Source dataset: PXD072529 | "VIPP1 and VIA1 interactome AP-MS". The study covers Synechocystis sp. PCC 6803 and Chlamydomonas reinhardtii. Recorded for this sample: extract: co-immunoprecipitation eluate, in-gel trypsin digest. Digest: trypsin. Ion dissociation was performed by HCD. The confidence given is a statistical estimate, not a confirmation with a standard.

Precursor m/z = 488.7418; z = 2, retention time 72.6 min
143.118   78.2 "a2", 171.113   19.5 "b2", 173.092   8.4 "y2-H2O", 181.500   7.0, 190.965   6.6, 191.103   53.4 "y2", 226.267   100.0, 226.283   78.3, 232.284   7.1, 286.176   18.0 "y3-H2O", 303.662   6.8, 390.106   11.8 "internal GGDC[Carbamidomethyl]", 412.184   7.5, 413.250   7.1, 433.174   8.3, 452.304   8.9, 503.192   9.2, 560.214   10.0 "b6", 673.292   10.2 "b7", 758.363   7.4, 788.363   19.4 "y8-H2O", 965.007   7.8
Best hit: AVGGDC[Carbamidomethyl]ILTA, very likely
Mods: carbamidomethylation on C6
Molecular formula: C40H69N11O15S
Theoretical neutral mass: 975.4695 Da
Share of listed intensity explained: 47%
Cleavages seen: 4 of 9
Taxon: Chlamydomonas reinhardtii
Order not fixed by the main ion series: A1-V2, G3-C6, T9-A10